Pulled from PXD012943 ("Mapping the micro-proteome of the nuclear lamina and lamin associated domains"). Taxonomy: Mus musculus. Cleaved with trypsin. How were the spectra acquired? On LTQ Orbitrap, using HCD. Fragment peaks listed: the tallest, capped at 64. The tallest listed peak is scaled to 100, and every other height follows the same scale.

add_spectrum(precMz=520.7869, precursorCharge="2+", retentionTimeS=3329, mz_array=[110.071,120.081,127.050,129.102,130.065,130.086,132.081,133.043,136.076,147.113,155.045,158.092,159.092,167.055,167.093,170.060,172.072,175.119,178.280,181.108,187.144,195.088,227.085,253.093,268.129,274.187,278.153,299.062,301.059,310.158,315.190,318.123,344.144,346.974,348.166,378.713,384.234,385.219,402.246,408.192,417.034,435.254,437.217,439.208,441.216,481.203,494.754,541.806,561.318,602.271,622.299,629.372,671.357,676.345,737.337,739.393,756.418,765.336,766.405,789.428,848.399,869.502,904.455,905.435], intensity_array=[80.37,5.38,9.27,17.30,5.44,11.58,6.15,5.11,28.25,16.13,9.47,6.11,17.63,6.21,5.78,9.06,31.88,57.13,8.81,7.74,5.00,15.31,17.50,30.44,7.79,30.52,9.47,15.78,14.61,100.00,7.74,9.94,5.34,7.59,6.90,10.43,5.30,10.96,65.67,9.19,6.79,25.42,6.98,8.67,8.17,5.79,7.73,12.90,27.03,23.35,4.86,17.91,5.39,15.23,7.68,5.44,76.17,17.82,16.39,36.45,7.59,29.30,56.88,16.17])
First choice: GNLK[Biotin]QVR
How sure: 90%
Mods: biotinylation on K4; Formula: C44H77N15O12S; Monoisotopic mass: 1039.5597 Da; Backbone bonds with an ion: 5 of 6; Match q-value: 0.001; Protein: Paraspeckle component 1 (Pspc1, Q8R326)
Fragment matches:
175.119  y1 +R
274.187  y2 +V
402.246  y3 +Q
756.418  y4 +K[Biotin]
378.713  y4^2+
869.502  y5 +L
435.254  y5^2+
172.072  b2 +GN
158.092  y1-17
384.234  y3-18
385.219  y3-17
739.393  y4-17
155.045  b2-17
268.129  b3-17
622.299  b4-17